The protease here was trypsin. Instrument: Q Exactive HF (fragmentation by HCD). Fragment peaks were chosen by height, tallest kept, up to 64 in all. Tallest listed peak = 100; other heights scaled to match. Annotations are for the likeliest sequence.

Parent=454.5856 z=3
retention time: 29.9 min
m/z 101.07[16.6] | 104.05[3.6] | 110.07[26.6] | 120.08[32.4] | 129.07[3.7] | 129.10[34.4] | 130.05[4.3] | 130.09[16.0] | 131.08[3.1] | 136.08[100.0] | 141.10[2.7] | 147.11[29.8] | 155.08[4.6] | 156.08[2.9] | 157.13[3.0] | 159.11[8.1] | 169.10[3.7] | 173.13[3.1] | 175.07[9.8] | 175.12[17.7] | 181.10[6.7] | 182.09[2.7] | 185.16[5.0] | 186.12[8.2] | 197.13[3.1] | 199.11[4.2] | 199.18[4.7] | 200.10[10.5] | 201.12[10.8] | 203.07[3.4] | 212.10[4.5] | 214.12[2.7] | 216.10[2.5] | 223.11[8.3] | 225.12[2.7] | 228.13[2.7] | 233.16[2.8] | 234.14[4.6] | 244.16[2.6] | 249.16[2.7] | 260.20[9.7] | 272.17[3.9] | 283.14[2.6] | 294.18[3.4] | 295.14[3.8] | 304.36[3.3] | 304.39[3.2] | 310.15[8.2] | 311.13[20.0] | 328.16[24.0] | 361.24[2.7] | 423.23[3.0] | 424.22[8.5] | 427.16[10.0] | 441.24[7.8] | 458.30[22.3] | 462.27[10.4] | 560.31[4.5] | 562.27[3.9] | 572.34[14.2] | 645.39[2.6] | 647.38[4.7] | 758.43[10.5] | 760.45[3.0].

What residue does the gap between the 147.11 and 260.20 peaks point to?
Observed 113.09, residue mass 113.08, matched to leucine or isoleucine (L/I).

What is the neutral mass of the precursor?
Result 1360.735 Da; calc: (m/z − 1.00728) × 3.

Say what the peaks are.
[(101.07, "a1"), (129.10, "y1-H2O"), (130.09, "y1-NH3"), (136.08, "immonium Y"), (147.11, "y1"), (181.10, "int(PT-H2O)"), (182.09, "b2-H2O"), (186.12, "int(VN-CO)"), (199.11, "int(PT)"), (200.10, "b2"), (212.10, "int(NP)"), (214.12, "int(VN)"), (260.20, "y2"), (310.15, "b3-H2O"), (311.13, "b3-NH3"), (328.16, "b3"), (361.24, "y3"), (423.23, "b4-H2O"), (424.22, "b4-NH3"), (441.24, "b4"), (458.30, "y4"), (572.34, "y5"), (758.43, "y7")]

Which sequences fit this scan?
1. QAQIYSVNPTLK 99%